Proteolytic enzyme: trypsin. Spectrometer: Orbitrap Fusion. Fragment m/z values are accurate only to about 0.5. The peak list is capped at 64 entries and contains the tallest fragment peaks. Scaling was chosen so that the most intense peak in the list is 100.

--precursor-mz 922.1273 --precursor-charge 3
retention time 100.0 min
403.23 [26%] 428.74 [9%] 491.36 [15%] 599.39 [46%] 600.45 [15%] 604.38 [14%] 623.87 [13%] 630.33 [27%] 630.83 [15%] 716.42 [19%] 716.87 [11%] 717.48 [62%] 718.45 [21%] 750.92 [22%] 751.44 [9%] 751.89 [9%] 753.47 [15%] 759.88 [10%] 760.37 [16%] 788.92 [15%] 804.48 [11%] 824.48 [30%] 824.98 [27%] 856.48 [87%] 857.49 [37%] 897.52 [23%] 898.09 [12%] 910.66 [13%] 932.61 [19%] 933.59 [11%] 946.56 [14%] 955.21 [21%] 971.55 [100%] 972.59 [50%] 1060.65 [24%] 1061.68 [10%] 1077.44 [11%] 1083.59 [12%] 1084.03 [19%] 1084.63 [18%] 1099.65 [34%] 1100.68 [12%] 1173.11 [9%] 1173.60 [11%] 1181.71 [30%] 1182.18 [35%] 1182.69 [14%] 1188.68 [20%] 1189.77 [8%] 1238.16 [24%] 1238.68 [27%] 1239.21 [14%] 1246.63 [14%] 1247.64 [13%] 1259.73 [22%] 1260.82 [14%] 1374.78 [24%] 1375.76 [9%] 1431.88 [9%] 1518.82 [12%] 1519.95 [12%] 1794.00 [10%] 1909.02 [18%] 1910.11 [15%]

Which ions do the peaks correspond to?
- 403.23: y3
- 599.39: y5
- 856.48: y7
- 428.74: y7^2+
- 971.55: y8
- 1099.65: y9
- 1246.63: y10
- 623.87: y10^2+
- 753.47: y13^2+
- 788.92: y14^2+
- 491.36: b1
- 604.38: b2
- 717.48: b3
- 804.48: b4
- 932.61: b5
- 1060.65: b6
- 1188.68: b7
- 1259.73: b8
- 1374.78: b9
- 1431.88: b10
- 716.42: b10^2+
- 1518.82: b11
- 760.37: b11^2+
- 1794.00: b13
- 897.52: b13^2+
- 1909.02: b14
- 955.21: b14^2+
- 1083.59: b16^2+
- 1181.71: b18^2+
- 1238.16: b19^2+
- 750.92: b11-H2O^2+
- 824.48: b12-H2O^2+
- 600.45: y5 isotope
- 718.45: b3 isotope
- 857.49: y7 isotope
- 933.59: b5 isotope
- 972.59: y8 isotope
- 1061.68: b6 isotope
- 1100.68: y9 isotope
- 1189.77: b7 isotope
- 1247.64: y10 isotope
- 1260.82: b8 isotope
- 1375.76: b9 isotope
- 1519.95: b11 isotope
- 1910.11: b14 isotope

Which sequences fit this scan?
1. (+304.21)-WLLSQQQADGSFQDPC(+57.02)PVLDR	0.99

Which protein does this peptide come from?
Uncharacterized protein (LOC721200, A0A1D5Q2R8), residues 1105 to 1125; the same sequence is also encoded elsewhere (other genes: 1).